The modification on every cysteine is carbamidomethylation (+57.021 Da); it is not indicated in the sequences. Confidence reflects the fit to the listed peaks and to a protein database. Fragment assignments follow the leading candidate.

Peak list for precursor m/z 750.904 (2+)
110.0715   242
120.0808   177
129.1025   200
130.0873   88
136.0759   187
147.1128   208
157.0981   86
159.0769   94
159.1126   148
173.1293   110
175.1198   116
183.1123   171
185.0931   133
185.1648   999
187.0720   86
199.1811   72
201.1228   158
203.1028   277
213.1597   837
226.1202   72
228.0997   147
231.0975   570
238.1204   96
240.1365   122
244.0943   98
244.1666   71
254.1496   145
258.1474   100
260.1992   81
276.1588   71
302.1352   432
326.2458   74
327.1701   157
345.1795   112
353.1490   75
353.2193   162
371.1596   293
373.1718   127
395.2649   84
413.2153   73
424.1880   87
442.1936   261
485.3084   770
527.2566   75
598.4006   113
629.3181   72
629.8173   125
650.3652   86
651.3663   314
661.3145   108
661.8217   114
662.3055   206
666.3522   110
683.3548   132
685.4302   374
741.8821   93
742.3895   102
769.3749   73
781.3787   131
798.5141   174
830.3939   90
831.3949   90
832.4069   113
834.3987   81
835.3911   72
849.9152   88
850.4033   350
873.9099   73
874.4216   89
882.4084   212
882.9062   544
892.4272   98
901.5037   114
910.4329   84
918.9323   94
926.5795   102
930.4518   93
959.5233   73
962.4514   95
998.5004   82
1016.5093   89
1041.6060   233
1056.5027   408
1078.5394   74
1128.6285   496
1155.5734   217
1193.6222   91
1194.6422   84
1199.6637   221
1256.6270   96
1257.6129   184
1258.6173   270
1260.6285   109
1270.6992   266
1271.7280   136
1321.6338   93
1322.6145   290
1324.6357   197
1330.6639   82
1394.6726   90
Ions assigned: y1-H2O = 129.1025, y1-NH3 = 130.0873, y1 = 147.1128, a2 = 203.1028, b2 = 231.0975, y2 = 260.1992, b3 = 302.1352, a4 = 345.1795, b4 = 373.1718, b5-H2O = 442.1936, y4 = 485.3084, y5 = 598.4006, y6 = 685.4302, precursor-H2O²⁺ = 741.8821, precursor-NH3²⁺ = 742.3895, y7 = 798.5141, y8 = 926.5795, b10 = 1016.5093, y9 = 1041.6060, y10 = 1128.6285, y11 = 1199.6637, y12 = 1270.6992
Suggested sequence: TEAASDQISLPQLK
Probability correct: 90%
Modifications: none | Explained intensity: 31% | Bond coverage: 11 of 13 | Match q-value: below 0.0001 | Protein match: COMM domain-containing protein (commd9, A0A8D3DEN9) | Neutral mass: 1499.793 Da

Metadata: Derived from Scophthalmus maximus. Experimental condition: material: liver lipid droplets; time: 48 hours post-injection; treatment: PBS injection (control). The sample was digested using trypsin. Instrument: Q Exactive HF; fragmentation: HCD.